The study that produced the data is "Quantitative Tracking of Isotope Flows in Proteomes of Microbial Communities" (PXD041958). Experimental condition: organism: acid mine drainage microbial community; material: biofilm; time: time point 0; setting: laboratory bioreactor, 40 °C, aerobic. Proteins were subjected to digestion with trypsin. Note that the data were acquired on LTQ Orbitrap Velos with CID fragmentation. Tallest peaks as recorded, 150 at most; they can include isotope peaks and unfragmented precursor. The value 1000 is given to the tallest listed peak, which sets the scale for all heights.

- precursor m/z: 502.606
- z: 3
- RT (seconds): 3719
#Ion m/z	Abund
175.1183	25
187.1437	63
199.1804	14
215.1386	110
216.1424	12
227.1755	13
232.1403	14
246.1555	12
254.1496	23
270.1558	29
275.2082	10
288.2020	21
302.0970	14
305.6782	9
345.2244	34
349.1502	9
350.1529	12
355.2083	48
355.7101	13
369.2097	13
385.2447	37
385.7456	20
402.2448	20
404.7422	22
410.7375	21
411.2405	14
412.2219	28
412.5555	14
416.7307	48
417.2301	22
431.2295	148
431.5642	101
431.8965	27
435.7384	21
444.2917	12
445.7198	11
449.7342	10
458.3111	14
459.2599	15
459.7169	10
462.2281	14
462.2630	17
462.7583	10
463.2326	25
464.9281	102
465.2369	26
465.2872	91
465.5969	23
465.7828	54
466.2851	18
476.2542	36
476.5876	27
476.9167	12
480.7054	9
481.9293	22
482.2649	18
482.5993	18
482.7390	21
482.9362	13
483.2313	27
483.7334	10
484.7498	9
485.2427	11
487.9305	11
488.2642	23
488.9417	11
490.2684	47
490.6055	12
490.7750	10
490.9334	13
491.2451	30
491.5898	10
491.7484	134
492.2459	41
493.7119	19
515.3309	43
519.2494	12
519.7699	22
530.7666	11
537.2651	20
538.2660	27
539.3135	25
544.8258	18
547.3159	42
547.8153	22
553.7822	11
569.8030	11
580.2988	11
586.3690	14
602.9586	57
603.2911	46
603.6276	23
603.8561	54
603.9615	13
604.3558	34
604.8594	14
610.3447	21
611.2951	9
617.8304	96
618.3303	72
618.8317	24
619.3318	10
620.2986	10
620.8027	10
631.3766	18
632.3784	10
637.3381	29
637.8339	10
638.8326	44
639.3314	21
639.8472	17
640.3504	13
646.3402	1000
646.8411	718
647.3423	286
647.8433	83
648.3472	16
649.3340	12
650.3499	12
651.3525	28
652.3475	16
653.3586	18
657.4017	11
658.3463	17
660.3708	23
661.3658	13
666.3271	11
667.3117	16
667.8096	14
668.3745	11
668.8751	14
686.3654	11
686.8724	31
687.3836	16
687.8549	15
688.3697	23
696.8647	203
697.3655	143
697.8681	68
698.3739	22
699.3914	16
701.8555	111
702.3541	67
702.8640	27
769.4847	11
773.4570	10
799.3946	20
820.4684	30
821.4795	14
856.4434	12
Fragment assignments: y1 +R (175.1183) | y2 +L (288.2020) | y3 +G (345.2244) | y4 +L (458.3111) | y8^2 (404.7422) | y10^2 +DD (519.7699) | y12^2 +PV (617.8304) | y12^3 (412.2219) | y13^2 +G (646.3402) | y13^3 (431.2295) | y14^2 +T (696.8647) | b2 +IT (215.1386) | b4 +GP (369.2097) | y13-H2O^2 (637.3381) | y14-H2O^2 (687.8549) | b3-H2O (254.1496) | a2 (187.1437) | b2+i (216.1424) | y12^3+i (412.5555) | y13^3+i (431.5642) | y13^3+2i (431.8965) | y12^2+i (618.3303) | y12^2+2i (618.8317) | y12^2+3i (619.3318) | y13-H2O^2+i (637.8339) | y13^2+i (646.8411) | y13^2+2i (647.3423) | y13^2+3i (647.8433) | y14^2+i (697.3655) | y14^2+2i (697.8681) | y14^2+3i (698.3739)
Best match: ITGPVDDGVGHLGLR
How sure: firm
Formula: C65H108N20O21
Calculated mass: 1504.7998 Da
Order taken from the database: G8-H11